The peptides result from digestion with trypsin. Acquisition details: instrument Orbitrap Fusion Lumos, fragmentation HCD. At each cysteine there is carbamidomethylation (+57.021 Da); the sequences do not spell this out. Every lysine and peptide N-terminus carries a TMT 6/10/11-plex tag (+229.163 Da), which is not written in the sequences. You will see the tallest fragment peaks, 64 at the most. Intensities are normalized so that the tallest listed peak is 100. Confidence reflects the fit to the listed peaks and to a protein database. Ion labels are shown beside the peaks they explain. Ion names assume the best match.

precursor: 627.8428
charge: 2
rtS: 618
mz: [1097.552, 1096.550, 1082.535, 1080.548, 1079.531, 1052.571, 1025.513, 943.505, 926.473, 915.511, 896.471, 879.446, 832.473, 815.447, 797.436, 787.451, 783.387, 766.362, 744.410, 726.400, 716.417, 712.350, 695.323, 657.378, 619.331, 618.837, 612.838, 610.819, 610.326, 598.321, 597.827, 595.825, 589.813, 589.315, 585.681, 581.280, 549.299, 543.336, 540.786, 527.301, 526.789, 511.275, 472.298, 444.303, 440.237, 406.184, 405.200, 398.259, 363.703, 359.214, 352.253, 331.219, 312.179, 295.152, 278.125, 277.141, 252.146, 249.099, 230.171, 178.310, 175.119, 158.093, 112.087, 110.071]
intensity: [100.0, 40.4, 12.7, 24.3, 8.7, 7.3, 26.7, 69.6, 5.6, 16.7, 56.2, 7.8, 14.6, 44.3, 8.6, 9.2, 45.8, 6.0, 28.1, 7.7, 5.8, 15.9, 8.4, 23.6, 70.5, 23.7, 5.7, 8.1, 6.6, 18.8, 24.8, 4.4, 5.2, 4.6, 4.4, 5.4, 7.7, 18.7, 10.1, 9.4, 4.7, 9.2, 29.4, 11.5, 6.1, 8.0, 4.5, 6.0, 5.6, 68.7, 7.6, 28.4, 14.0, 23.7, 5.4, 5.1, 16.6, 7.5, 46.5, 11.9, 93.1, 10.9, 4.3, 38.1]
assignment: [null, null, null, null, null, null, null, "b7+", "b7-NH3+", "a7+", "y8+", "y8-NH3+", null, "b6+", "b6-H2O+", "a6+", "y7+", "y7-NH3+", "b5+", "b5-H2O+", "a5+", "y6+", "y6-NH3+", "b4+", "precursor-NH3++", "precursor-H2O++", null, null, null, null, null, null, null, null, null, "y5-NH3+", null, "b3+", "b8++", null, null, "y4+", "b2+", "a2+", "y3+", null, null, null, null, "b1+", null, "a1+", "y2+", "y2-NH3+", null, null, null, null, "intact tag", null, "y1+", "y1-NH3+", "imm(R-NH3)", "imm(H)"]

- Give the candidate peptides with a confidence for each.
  {"EIANSAQHR": "99%"}

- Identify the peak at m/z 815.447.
  The peak at m/z 815.447 is assigned to b6+, which represents the first 6 residues (EIANSA), charge 1+.